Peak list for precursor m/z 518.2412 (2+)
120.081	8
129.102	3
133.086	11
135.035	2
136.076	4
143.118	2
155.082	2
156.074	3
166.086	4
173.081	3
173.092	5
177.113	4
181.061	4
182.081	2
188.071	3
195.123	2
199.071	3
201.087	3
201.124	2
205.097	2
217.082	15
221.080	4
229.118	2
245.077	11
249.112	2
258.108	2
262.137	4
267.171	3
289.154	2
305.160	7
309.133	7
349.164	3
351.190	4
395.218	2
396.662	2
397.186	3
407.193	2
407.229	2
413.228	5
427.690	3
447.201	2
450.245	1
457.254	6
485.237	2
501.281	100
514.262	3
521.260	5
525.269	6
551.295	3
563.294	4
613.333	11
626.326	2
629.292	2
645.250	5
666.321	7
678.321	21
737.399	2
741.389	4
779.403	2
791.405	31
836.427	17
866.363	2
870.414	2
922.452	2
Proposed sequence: DEIDRPGSF
Assignment confidence: 99%
Other candidates: none in contention
Mods: none | Formula: C44H66N12O17 | Calculated mass: 1034.4669 Da | Precursor mass error: +0.9 ppm | Source protein: Calcineurin-binding protein cabin-1 (CABIN1, Q9Y6J0) | Protein's organism: Homo sapiens
Fragment annotation:
imm F: 120.08
y1: 166.09
a2: 217.08
b2: 245.08
y4: 407.19
int. EIDR: 514.26
y5: 563.29
b5: 629.29
y6: 678.32
y7: 791.41
Probably mixed in: AEGLDTQRF, charge 2, m/z 518.76; its peaks: b2 201.09, b3 258.11, y3 450.25, y4 551.30, y5 666.32, y6 779.40, y7 836.43

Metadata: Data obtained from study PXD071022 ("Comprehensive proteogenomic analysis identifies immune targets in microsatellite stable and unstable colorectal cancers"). Source species: Homo sapiens. Experimental condition: material: primary tumor tissue (large intestine); clinical group: colorectal adenocarcinoma; extract: HLA class I peptides (W6/32 immunoprecipitation). Measurement was carried out with no protease digestion. MS used: Orbitrap Ascend.